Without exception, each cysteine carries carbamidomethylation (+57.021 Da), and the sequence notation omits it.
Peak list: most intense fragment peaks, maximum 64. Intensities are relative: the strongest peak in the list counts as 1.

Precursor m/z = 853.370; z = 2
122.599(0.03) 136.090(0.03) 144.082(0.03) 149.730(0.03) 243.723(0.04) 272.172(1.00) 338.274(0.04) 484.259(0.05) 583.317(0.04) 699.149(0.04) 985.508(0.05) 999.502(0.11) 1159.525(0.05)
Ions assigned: {"y2": 272.172, "y4": 484.259, "y5": 583.317, "y9": 999.502, "y10": 1159.525}
Best candidate: GM(+15.99)NDLCGMDLVPDPR
Confidence in the match: very likely, 90%
Chemical formula: C68H112N20O25S3; Monoisotopic mass: 1704.7270 Da; Cleavages seen: 5 of 14; Protein: Cytochrome c oxidase subunit 5A, mitochondrial (LOC113502157, A0A7E5WF97); Species: Trichoplusia ni; Observed mass: 1704.725 Da; Order not fixed by the main ion series: G1-L5, G7-L10, P12-D13, P14-R15

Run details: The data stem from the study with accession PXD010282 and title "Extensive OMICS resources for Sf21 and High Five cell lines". Organisms in this study: Spodoptera frugiperda and Trichoplusia ni. Recorded for this sample: strain: High Five; material: cells; extract: tryptic peptides, high pH reversed-phase prefractionated; method: MaxQuant Andromeda peak list, HCD FTMS. Cleaved with trypsin. Charge deconvolution was applied to those fragments whose charge was readable.